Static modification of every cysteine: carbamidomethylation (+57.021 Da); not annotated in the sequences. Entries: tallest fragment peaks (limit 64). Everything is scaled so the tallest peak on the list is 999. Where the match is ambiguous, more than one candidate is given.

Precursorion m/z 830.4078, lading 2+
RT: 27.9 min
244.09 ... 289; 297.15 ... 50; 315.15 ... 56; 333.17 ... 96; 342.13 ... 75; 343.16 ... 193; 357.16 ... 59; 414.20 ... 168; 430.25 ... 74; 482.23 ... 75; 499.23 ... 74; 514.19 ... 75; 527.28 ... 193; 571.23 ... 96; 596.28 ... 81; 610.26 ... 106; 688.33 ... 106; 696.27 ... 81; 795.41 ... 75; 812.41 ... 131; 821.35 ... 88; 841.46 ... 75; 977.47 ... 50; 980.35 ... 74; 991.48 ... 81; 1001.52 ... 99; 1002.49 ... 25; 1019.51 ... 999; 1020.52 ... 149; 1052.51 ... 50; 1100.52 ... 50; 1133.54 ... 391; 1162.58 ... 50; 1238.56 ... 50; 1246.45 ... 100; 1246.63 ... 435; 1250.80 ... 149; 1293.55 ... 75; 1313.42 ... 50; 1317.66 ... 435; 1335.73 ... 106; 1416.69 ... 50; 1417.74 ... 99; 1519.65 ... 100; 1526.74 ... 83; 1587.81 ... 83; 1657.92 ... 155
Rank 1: SRQQSSSSRESPVPK, 0.90
Formula: C66H114N24O26
Bonds covered: 3 of 14
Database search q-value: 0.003
Protein's organism: Camelus dromedarius
Annotated peaks: 343.16 (y_3), 527.28 (y_5), 812.41 (y_7), 1133.54 (b_10), 1317.66 (b_12), 795.41 (y_7-NH3), 482.23 (b_4-H2O), 244.09 (y_2 or b_2), 821.35 (prec-H2O++)

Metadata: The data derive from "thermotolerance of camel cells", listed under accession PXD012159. Sample source (organism): Camelus dromedarius. Sample conditions: material: cells. Digestion protease: trypsin. The instrument was TripleTOF 5600. Fragment tolerance: 0.5 m/z.